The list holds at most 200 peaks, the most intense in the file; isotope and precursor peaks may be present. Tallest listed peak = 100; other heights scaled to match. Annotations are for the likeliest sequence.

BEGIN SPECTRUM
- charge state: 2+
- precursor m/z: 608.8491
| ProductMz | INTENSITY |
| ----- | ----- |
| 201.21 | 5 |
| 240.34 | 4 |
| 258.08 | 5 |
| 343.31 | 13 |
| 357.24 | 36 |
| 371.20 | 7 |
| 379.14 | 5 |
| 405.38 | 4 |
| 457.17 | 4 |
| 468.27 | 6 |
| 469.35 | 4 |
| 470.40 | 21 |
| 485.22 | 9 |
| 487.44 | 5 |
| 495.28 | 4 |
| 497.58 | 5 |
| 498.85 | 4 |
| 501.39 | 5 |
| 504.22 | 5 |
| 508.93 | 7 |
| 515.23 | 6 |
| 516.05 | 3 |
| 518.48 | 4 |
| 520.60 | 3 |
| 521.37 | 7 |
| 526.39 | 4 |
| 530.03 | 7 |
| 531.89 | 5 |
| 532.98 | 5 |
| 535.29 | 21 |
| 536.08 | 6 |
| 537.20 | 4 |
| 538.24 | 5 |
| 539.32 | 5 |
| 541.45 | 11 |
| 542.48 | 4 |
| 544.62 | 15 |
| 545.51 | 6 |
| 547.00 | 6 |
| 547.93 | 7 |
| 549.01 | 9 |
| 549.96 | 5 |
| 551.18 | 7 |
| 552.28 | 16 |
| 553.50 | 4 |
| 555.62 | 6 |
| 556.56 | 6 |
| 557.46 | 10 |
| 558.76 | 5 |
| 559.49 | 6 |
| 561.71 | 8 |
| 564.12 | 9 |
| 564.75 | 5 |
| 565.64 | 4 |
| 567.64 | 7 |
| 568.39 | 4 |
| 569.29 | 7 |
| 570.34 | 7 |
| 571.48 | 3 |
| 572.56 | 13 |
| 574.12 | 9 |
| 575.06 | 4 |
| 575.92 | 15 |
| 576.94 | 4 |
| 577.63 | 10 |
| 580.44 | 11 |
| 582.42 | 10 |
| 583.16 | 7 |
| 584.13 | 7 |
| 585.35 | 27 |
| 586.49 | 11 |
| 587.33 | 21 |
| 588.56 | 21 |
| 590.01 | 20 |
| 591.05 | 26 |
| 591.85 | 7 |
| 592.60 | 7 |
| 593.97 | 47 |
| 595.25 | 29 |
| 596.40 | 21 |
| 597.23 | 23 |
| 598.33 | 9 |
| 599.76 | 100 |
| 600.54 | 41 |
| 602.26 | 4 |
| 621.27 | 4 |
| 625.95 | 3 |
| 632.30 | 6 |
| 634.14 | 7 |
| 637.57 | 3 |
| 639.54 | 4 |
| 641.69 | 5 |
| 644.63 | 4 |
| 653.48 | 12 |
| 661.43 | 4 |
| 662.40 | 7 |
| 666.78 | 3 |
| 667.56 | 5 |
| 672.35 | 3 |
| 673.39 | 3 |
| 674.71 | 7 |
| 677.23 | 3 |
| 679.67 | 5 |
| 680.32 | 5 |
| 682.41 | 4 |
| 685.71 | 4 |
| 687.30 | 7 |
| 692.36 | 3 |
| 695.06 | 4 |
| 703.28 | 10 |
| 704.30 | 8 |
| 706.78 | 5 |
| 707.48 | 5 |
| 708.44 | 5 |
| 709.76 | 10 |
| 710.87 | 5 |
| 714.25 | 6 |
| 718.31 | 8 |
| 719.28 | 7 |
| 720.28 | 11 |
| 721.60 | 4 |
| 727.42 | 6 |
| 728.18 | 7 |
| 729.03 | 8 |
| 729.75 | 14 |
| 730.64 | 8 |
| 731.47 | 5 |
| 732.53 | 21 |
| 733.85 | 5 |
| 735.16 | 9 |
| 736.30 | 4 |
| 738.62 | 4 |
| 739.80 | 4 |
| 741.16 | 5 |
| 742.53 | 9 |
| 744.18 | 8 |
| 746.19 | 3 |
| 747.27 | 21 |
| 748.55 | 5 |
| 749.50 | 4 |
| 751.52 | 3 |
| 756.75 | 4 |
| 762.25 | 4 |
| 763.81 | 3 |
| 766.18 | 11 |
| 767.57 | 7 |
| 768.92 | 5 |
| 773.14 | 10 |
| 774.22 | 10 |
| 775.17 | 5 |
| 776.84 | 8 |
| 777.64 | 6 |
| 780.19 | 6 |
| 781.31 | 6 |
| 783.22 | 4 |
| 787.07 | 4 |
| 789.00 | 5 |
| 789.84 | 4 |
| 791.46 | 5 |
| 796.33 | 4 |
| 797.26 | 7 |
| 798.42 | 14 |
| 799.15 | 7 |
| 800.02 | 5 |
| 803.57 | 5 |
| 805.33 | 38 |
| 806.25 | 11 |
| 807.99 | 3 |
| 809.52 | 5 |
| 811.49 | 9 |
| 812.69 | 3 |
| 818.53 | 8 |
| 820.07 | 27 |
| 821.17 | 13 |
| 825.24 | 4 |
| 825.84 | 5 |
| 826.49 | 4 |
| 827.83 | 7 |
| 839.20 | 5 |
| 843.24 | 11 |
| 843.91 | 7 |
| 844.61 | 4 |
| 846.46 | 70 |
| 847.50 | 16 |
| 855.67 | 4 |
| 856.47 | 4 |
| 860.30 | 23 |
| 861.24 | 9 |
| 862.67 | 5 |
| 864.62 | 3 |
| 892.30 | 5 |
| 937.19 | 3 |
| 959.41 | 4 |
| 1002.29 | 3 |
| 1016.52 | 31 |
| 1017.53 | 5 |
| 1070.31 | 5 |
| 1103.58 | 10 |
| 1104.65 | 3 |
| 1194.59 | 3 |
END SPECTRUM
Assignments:
b2	201.21
b3	258.08
a4	343.31
y3	357.24
b4	371.20
y4	470.40
b5	485.22
y10^2	552.28
y5	585.35
y5 M+1	586.49
parent-H2O^2	599.76
b6	632.30
y6	732.53
b7	747.27
y7	846.46
y7 M+1	847.50
b8	860.30
b8 M+1	861.24
y9	1016.52
y9 M+1	1017.53
y10	1103.58
y10 M+1	1104.65
First choice: ISGINFDLPLK
Reliability: 99%
Mods: none
Molecular formula: C57H93N13O16
Backbone bonds with an ion: 8 of 10

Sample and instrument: The study covers Bathymodiolus thermophilus and Bathymodiolus azoricus. Experimental condition: material: gill tissue. Proteolysis: trypsin. Fragment masses are of low resolution, good to about 0.5 m/z.